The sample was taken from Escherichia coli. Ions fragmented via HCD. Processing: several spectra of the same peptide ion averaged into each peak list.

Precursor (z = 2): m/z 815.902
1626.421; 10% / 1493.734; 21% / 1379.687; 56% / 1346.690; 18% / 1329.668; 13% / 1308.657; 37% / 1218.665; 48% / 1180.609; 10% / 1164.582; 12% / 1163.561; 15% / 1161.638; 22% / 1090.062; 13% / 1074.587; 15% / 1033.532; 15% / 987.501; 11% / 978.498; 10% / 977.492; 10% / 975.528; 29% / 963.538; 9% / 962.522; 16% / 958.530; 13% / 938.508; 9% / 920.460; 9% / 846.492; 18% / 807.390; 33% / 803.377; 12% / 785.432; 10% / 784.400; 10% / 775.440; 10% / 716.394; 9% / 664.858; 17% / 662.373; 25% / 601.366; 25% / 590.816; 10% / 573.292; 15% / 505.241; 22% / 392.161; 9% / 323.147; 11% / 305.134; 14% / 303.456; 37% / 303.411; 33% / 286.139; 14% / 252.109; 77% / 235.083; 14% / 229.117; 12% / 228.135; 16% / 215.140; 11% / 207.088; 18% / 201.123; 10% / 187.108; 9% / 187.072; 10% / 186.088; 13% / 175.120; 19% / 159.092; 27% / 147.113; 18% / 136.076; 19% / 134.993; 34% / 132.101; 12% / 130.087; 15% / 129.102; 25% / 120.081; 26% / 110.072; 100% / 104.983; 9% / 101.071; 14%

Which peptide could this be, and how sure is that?
* HNAGAW(+31.99)FVDLLAER	99%

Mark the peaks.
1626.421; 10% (?) / 1493.734; 21% (y13) / 1379.687; 56% (y12) / 1346.690; 18% (?) / 1329.668; 13% (?) / 1308.657; 37% (y11) / 1218.665; 48% (?) / 1180.609; 10% (y9) / 1164.582; 12% (y9-NH3 isotope) / 1163.561; 15% (y9-NH3) / 1161.638; 22% (?) / 1090.062; 13% (?) / 1074.587; 15% (?) / 1033.532; 15% (?) / 987.501; 11% (?) / 978.498; 10% (?) / 977.492; 10% (?) / 975.528; 29% (?) / 963.538; 9% (y8 isotope) / 962.522; 16% (y8) / 958.530; 13% (?) / 938.508; 9% (?) / 920.460; 9% (?) / 846.492; 18% (?) / 807.390; 33% (p-NH3 2+) / 803.377; 12% (?) / 785.432; 10% (?) / 784.400; 10% (?) / 775.440; 10% (?) / 716.394; 9% (y6) / 664.858; 17% (?) / 662.373; 25% (?) / 601.366; 25% (y5) / 590.816; 10% (y9 2+) / 573.292; 15% (?) / 505.241; 22% (?) / 392.161; 9% (?) / 323.147; 11% (b3) / 305.134; 14% (b3-H2O) / 303.456; 37% (?) / 303.411; 33% (?) / 286.139; 14% (?) / 252.109; 77% (b2) / 235.083; 14% (b2-NH3) / 229.117; 12% (int(DL)) / 228.135; 16% (?) / 215.140; 11% (?) / 207.088; 18% (?) / 201.123; 10% (int(DL-CO)) / 187.108; 9% (?) / 187.072; 10% (?) / 186.088; 13% (int(NA)) / 175.120; 19% (y1) / 159.092; 27% (imm W) / 147.113; 18% (?) / 136.076; 19% (?) / 134.993; 34% (?) / 132.101; 12% (?) / 130.087; 15% (?) / 129.102; 25% (?) / 120.081; 26% (imm F) / 110.072; 100% (imm H) / 104.983; 9% (?) / 101.071; 14% (?)

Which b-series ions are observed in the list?
b2 and b3.

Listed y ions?
y1, y5, y6, y8, y9, y11, y12 and y13.

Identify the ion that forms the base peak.
The peak at m/z 110.072 comes from imm H, that is, the immonium ion of histidine.

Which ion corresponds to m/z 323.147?
m/z 323.147: b3, the first 3 residues (HNA), charge 1+.